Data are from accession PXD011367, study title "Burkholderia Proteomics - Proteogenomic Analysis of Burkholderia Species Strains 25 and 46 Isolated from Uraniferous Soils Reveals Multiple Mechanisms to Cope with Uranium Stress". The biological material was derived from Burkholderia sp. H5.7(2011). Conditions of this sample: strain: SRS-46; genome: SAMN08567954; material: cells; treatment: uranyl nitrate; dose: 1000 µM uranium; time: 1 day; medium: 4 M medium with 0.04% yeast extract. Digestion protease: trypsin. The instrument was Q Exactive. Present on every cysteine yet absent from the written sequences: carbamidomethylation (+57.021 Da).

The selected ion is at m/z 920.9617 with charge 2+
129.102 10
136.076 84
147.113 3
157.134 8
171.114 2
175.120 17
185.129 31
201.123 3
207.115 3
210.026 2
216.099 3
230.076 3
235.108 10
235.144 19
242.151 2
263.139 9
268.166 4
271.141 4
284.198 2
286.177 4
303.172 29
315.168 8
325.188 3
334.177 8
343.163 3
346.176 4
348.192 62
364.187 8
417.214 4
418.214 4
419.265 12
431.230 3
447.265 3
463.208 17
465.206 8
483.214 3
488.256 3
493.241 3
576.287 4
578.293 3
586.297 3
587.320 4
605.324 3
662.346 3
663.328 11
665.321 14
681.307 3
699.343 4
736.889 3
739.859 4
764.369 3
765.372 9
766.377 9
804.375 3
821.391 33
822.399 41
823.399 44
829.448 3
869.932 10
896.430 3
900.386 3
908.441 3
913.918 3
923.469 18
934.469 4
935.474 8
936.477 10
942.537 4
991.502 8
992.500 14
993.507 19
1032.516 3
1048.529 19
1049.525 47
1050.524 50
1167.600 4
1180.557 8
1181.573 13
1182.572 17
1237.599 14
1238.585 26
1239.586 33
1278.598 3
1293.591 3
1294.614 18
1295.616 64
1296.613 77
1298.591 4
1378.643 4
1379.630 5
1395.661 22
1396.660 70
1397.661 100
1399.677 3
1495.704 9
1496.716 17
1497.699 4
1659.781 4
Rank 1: IAYVTGGMGGIGTSICQR
Match probability: 0.99
Mods: only the fixed ones; Elemental formula: C77H129N23O25S2; Calculated mass: 1839.8971 Da; Precursor error: +6.4 ppm; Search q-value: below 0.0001; Neutral mass: 1839.909 Da
Annotated peaks: 136.076 imm. Y | 157.134 a2 | 175.120 y1 | 185.129 b2 | 216.099 internal TGG | 303.172 y2 | 315.168 internal VTGG | 334.177 internal AYV | 346.176 internal YVT-H2O | 348.192 b3 | 364.187 internal YVT | 419.265 a4 | 447.265 b4 | 463.208 y3 | 576.287 y4 | 587.320 b6-H2O | 605.324 b6 | 662.346 b7 | 663.328 y5 | 764.369 y6 | 804.375 y7-NH3 | 821.391 y7 | 934.469 y8 | 991.502 y9 | 1048.529 y10 | 1293.591 y13